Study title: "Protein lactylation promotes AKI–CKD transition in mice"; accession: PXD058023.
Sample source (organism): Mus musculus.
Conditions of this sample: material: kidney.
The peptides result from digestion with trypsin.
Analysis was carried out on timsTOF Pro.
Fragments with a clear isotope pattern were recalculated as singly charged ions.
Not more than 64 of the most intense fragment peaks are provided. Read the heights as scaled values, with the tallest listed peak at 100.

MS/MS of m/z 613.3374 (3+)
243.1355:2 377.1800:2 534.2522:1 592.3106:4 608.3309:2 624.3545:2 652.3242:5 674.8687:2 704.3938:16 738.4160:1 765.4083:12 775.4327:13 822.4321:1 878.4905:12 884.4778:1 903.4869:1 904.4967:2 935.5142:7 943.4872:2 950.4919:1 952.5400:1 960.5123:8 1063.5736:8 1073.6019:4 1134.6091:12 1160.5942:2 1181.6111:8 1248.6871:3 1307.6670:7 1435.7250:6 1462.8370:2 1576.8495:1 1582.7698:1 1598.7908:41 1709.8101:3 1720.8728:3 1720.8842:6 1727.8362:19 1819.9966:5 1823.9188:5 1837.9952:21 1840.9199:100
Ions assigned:
- y(3), 377.1800
- y(5), 704.3938
- y(6), 775.4327
- y(7), 903.4869
- y(8), 960.5123
- y(9), 1073.6019
- b(6), 652.3242
- b(7), 765.4083
- b(8), 878.4905
- b(9), 935.5142
- b(10), 1063.5736
- b(11), 1134.6091
- b(12)²⁺, 624.3545
- b(14), 1576.8495
- y(8)-NH3, 943.4872
- prec, 1837.9952
Leading candidate: LMHQAALLGQALK[hydroxyisobutyryl]DSR - fairly high, 90%
Formula: C79H136N24O24S; Explained intensity: 36%; Bonds covered: 9 of 15; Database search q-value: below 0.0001; Protein: Thioredoxin reductase 1, cytoplasmic (Txnrd1, Q9JMH6); Taxon: Mus musculus